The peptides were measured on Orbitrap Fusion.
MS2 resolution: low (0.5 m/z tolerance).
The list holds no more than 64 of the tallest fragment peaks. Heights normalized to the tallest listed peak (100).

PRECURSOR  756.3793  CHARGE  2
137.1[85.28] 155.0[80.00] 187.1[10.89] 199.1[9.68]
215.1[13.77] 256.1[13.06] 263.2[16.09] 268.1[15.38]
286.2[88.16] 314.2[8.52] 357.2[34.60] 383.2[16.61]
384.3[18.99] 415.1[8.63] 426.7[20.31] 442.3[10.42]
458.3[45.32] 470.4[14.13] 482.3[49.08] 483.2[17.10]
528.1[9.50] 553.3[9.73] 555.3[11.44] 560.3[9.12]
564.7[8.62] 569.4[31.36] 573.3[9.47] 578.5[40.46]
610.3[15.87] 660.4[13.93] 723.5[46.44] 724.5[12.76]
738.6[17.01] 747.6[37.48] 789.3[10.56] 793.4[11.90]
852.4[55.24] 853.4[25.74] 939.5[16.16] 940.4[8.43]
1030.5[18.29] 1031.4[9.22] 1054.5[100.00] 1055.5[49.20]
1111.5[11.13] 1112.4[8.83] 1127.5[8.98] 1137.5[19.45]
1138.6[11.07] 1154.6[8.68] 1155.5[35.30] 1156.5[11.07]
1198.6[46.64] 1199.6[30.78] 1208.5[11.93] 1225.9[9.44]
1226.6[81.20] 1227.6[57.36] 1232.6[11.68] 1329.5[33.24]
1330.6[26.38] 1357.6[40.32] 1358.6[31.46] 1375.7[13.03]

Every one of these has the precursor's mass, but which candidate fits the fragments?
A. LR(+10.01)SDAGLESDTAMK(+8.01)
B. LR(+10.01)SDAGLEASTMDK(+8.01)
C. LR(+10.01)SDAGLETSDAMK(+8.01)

A

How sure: near certain
Fragment assignments: {"y1-H2O": 137.1, "y1": 155.0, "b2-NH3": 263.2, "y2-H2O": 268.1, "y2": 286.2, "y3": 357.2, "b8++": 426.7, "y4": 458.3, "b9++": 470.4, "b4": 482.3, "b4 isotope": 483.2, "b5": 553.3, "y5-H2O": 555.3, "y5": 573.3, "b11++": 578.5, "b6": 610.3, "y6": 660.4, "b7": 723.5, "b7 isotope": 724.5, "parent-H2O++": 747.6, "y7": 789.3, "b8": 852.4, "b8 isotope": 853.4, "b9": 939.5, "b9 isotope": 940.4, "y10": 1030.5, "y10 isotope": 1031.4, "b10": 1054.5, "b10 isotope": 1055.5, "y11-H2O or a11": 1127.5, "b11-H2O": 1137.5, "b11-H2O isotope": 1138.6, "b11": 1155.5, "b11 isotope": 1156.5, "b12-H2O": 1208.5, "b12": 1226.6, "b12 isotope": 1227.6, "y12": 1232.6, "b13": 1357.6, "b13 isotope": 1358.6}